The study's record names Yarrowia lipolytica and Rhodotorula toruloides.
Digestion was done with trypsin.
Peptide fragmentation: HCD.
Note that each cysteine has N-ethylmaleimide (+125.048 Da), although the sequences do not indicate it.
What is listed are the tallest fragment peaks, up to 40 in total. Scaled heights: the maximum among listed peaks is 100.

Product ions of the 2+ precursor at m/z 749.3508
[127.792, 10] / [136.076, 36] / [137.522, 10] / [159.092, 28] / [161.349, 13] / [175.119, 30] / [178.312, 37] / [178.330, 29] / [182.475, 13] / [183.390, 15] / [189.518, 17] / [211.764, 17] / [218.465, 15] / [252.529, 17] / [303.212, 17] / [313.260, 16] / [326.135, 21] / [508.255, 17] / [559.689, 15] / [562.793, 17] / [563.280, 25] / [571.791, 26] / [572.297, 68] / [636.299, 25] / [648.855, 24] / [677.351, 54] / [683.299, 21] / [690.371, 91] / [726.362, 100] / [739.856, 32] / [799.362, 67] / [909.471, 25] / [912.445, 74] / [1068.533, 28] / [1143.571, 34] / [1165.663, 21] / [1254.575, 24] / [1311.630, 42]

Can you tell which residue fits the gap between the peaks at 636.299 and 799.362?
The interval measures 163.063 and matches tyrosine (Y), residue mass 163.063.

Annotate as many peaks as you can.
y_1 +R = 175.12 | y_6 = 636.30 | y_7 +Y = 799.36 | y_8 +I = 912.45 | y_10 +GV = 1068.53 | y_13 +GGE = 1311.63 | immonium Y = 136.08 | immonium W = 159.09

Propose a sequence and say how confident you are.
WGGEGVIYTASSDR
Est. probability: 0.99

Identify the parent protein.
WD40-repeat-containing domain protein (AAT19DRAFT_10239, A0A2T0A070, Rhodotorula toruloides), residues 260 to 273; it is shared, with other genes numbering 3.